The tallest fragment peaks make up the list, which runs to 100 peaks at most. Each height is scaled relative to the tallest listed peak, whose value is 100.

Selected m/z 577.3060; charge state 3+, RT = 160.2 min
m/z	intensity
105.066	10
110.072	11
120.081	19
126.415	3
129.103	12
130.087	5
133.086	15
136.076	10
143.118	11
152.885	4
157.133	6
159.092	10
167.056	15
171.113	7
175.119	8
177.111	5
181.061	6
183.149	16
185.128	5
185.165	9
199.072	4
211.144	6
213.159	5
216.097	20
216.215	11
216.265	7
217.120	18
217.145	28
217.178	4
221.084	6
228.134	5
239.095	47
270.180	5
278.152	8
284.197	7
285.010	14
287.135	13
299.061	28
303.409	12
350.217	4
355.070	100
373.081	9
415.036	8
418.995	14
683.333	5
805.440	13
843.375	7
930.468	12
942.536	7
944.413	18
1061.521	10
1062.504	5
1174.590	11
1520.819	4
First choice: SQAVGILMSSLHLDMK
Est. probability: 0.90
Modified residues: none
Elemental formula: C74H128N20O23S2
Calculated mass: 1728.8903 Da
Precursor mass error: +3.4 ppm
Share of listed intensity explained: 16%
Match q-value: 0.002
Source protein: Formin-2 (FMN2, Q9NZ56)
Protein positions: 1365-1380
Assigned peaks: 216.097 = b2; 287.135 = b3; 129.103 = y1-H2O; 930.468 = y8; 1174.590 = y10; 110.072 = Imm-H; 1061.521 = y9; 278.152 = y2; 130.087 = y1-NH3; 199.072 = b2-NH3

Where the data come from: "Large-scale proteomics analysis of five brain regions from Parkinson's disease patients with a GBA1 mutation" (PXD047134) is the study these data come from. Biological source: Homo sapiens. Sample conditions: material: brain tissue; clinical group: idiopathic Parkinson's disease. The protein sample was treated with trypsin for digestion. Instrument: Q Exactive HF (fragmentation by HCD).